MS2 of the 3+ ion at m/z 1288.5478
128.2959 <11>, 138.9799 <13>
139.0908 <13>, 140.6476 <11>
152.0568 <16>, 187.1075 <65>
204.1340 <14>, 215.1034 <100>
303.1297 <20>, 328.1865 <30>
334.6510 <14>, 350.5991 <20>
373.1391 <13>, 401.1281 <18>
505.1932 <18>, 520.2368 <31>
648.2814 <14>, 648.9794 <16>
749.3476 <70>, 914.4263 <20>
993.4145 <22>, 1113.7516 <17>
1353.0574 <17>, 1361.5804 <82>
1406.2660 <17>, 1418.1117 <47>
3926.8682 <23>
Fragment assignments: 204.1340 (y2 +GK), 520.2368 (y5 +SND), 749.3476 (y7 +TQ), 993.4145 (y9 +ED), 215.1034 (b2 +DV), 328.1865 (b3 +I), 1361.5804 (y26-98^2), 1418.1117 (y27-98^2), 187.1075 (a2), 303.1297 (int SNT)
Likeliest peptide: DVISNTSDVIGTC[+57.0215]EAADVAQKVDEDS[+79.9663]AEDTQSNDGK, 0.40; alternatively DVISNTSDVIGT[+79.9663]C[+57.0215]EAADVAQKVDEDSAEDTQSNDGK, 0.15
Neutral mass: 3862.622 Da

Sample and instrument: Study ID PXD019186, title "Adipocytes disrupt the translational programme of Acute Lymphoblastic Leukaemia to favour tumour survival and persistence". Species: Homo sapiens. The sample: strain: Nalm-6; material: leukaemia cells isolated from co-culture; health: acute lymphoblastic leukaemia; medium: RPMI 1640 with 10% FBS; extract: phosphopeptides (TiO2 enrichment). Proteins were cut into peptides with trypsin. Mass spectrometer: Q Exactive.